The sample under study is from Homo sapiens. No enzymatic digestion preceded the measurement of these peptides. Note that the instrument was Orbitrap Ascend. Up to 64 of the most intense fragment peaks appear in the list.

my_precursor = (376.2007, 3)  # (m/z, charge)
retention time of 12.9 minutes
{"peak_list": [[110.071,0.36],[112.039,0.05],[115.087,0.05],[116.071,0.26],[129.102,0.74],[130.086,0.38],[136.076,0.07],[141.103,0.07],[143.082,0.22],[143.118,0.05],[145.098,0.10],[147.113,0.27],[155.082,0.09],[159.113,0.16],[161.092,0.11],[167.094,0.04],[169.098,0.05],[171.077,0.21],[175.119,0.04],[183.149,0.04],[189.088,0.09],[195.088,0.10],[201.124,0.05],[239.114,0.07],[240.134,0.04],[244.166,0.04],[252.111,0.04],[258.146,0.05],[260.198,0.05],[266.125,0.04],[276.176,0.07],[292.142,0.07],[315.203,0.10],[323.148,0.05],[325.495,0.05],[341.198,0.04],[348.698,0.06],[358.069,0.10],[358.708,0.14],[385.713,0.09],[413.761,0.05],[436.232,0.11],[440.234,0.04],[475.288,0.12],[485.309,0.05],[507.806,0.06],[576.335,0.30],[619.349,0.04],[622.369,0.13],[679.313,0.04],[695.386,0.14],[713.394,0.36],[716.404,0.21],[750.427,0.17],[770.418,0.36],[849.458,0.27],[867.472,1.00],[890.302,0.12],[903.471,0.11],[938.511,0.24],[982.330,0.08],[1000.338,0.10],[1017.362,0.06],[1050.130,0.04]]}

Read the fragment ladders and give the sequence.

The 3+ precursor at m/z 376.2007 corresponds to a neutral mass of 1125.580 Da.

y series | from C-terminus | start H2O + H+ (19.018):
y1 147.113: +128.095 = K
y2 260.198: +113.085 = L/I
y4 475.288: +215.090 = a gap, perhaps N + T, or Q + S
y5 576.335: +101.047 = T
y6 713.394: +137.059 = H
y7 770.418: +57.024 = G
y8 867.472: +97.054 = P
y9 938.511: +71.039 = A
Whole peptide (MH+) minus the last y ion: 188.08 = a gap, perhaps G + M, or S + T

Putting the steps together: [188.08]APGHT[215.090]LK. This is not a full sequence. L stands for leucine or isoleucine, which have the same mass.

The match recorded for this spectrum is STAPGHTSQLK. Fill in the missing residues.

ST weighs 188.080, for the gap of 188.08.
SQ weighs 215.091, for the gap of 215.090.
Peptide mass: 1125.578 Da (calculated).

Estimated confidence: confident, 99%
Identified fragments: 110.07 imm. H, 129.10 y1-H2O, 130.09 y1-NH3, 141.10 AP-CO internal, 147.11 y1, 155.08 PG internal, 161.09 a2, 167.09 GH-CO internal, 169.10 AP internal, 171.08 b2-H2O, 189.09 b2, 195.09 GH internal, 239.11 HT internal, 260.20 y2, 292.14 PGH internal, 385.71 y7^2, 475.29 y4, 576.34 y5, 695.39 y6-H2O, 713.39 y6, 770.42 y7, 849.46 y8-H2O, 867.47 y8, 938.51 y9